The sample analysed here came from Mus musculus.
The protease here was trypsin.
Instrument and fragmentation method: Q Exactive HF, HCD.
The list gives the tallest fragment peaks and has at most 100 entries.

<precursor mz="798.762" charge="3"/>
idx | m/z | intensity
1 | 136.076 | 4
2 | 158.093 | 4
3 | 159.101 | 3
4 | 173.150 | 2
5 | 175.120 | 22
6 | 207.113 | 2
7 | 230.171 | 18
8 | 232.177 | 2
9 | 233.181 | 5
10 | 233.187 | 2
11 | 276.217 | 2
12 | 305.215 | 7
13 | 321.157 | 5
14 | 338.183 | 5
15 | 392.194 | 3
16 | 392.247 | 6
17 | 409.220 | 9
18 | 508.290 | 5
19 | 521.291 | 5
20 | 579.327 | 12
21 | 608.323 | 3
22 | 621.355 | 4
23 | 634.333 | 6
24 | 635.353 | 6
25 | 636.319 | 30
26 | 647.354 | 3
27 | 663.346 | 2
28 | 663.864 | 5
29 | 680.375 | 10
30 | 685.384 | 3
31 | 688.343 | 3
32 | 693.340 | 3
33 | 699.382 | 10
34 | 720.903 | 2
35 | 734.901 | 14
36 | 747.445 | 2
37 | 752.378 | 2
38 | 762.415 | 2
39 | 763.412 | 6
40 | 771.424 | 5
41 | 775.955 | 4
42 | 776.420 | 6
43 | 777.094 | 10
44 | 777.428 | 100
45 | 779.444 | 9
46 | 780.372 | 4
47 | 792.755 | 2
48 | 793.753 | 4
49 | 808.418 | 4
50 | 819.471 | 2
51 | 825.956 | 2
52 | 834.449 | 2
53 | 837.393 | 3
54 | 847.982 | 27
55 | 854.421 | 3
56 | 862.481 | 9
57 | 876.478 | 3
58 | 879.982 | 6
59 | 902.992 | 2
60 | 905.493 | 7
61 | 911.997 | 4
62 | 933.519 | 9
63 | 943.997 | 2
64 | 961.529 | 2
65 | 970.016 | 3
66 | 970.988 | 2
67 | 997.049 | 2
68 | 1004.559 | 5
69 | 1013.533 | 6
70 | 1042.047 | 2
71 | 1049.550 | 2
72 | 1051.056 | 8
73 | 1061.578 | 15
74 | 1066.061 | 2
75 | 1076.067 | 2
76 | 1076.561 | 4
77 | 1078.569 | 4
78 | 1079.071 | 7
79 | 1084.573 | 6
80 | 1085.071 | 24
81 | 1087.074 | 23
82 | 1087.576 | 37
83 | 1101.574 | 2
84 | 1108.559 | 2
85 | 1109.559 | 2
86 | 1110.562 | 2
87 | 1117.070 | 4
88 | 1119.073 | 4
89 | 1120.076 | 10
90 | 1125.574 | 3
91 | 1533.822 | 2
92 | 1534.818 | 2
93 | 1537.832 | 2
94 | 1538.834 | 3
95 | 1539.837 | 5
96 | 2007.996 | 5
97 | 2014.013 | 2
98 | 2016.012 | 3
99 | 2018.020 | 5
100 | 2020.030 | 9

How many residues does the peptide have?
Residues: 18.

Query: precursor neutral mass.
The expression (m/z − 1.00728) × 3 evaluates to 2393.264 Da.

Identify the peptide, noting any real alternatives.
[+304.2071]-SEDGSGK[+304.2071]GAAM[+15.9949]VTAVAYR
Match confidence: 99%
Other possibilities: none

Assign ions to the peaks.
777.428: precursor-CH4SO+++
636.319: b3
847.982: y15-CH4SO++
175.120: y1
1061.578: y11-CH4SO
734.901: b10++
579.327: y5
680.375: y6
699.382: b9++
933.519: y9-CH4SO
409.220: y3
779.444: y7
862.481: y8-CH4SO
305.215: whole tag
635.353: b7++
392.247: b1
879.982: y15++
338.183: y2
521.291: b2
508.290: y4
321.157: y2-NH3
663.864: b8++
1004.559: y10-CH4SO
780.372: b5
158.093: y1-NH3
808.418: b11++
136.076: Imm-Y
392.194: y3-NH3
608.323: a3
1125.574: y11
693.340: b4
837.393: b6
1101.574: b17-H2O++
1110.562: y11-NH3 2nd isotope
752.378: a5
663.346: y6-NH3
943.997: b14++
762.415: y7-NH3
792.755: precursor-H2O+++
1109.559: y11-NH3 isotope
1108.559: y11-NH3

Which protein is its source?
Hexokinase-2 (Hk2, O08528), residues 445 to 462.

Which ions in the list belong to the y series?
y1, y2, y3, y4, y5, y6, y7, y11 and y15.

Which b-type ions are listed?
b1, b2, b3, b4, b5, b6, b7, b8, b9, b10, b11 and b14.

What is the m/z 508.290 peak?
The signal at m/z 508.290 is annotated y4: the last 4 residues (VAYR), charge 1+.